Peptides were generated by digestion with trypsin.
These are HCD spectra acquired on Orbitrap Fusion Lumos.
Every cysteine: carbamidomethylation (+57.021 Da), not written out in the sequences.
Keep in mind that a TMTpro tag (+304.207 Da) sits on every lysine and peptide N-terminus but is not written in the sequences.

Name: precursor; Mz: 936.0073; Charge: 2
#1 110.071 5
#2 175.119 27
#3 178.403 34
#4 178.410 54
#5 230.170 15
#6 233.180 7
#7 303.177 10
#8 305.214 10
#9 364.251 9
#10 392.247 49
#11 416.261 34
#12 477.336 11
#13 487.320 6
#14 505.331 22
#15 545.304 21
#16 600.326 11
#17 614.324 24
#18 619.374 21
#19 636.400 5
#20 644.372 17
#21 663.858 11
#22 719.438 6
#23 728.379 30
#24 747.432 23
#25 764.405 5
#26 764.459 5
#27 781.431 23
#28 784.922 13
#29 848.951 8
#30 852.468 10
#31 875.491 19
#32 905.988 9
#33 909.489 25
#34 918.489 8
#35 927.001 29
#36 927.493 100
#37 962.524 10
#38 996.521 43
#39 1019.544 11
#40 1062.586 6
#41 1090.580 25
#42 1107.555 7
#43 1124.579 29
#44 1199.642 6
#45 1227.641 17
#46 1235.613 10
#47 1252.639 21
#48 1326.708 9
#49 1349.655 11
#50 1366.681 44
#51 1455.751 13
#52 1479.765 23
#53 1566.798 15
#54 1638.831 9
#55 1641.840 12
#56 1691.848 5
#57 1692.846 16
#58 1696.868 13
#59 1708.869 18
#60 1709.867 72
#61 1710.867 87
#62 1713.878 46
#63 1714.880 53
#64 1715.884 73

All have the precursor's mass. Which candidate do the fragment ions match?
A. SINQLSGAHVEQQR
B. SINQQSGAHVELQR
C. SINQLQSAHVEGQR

The answer is SINQQSGAHVELQR, option B. Matched b and y ions stand at 13 for A, 29 for B and 13 for C.

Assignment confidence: very high
Annotation: 110.071 [imm H] | 175.119 [y1] | 303.177 [y2] | 305.214 [tag ion] | 364.251 [a1] | 392.247 [b1] | 416.261 [y3] | 477.336 [a2] | 487.320 [b2-18] | 505.331 [b2] | 545.304 [y4] | 614.324 [b9^2] | 619.374 [b3] | 644.372 [y5] | 663.858 [b10^2] | 719.438 [a4] | 728.379 [b11^2] | 747.432 [b4] | 764.405 [y6-17] | 781.431 [y6] | 784.922 [b12^2] | 848.951 [b13^2] | 852.468 [y7] | 875.491 [b5] | 909.489 [y8] | 927.001 [parent-18^2] | 927.493 [parent-17^2] | 962.524 [b6] | 996.521 [y9] | 1019.544 [b7] | 1062.586 [a8] | 1090.580 [b8] | 1107.555 [y10-17] | 1124.579 [y10] | 1199.642 [a9] | 1227.641 [b9] | 1235.613 [y11-17] | 1252.639 [y11] | 1326.708 [b10] | 1349.655 [y12-17] | 1366.681 [y12] | 1455.751 [b11] | 1479.765 [y13]